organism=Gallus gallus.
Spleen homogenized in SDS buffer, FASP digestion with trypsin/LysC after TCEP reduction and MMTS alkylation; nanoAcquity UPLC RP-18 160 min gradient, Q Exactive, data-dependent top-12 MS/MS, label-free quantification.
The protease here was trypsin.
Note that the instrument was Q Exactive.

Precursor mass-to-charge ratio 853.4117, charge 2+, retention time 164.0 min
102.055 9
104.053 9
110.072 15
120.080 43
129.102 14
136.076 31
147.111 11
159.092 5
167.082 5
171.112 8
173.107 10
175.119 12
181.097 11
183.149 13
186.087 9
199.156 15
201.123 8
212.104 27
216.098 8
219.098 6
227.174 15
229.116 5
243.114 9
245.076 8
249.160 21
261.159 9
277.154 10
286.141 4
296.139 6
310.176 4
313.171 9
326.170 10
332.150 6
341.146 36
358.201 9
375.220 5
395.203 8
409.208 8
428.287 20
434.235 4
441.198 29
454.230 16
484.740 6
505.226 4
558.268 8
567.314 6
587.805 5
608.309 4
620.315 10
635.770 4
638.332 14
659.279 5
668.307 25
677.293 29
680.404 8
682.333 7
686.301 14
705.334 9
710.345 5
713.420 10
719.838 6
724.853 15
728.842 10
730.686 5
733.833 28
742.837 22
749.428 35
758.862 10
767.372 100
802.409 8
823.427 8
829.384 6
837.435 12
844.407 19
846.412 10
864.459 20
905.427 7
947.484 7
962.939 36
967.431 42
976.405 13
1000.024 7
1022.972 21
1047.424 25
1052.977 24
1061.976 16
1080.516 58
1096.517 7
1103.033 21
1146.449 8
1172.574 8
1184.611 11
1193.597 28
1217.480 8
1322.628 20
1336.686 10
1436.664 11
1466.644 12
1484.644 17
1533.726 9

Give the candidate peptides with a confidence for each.
ATPNEILDFFYGYR
Confidence: 0.99

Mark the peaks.
y1 175.119
y3 395.203
y4 558.268
y5 705.334
y7 967.431
y8 1080.516
y9 1193.597
y10 1322.628
y12 1533.726
y12++ 767.372
y12-NH3++ 758.862
b6-H2O 608.309
p-H2O++ 844.407
int. PNE 341.146
int. PNEI 454.230
int. PNEIL 567.314
imm E 102.055
imm F 120.080
imm Y 136.076

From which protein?
RNA binding motif protein 12B (RBM12B, Q5ZHZ9), residues 633 to 646.

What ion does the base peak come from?
The peak at m/z 767.372 belongs to y12++, i.e. the last 12 residues (PNEILDFFYGYR), charge 2+.

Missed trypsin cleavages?
None were missed.

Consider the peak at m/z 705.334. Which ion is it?
m/z 705.334 = y5; the last 5 residues (FYGYR), charge 1+.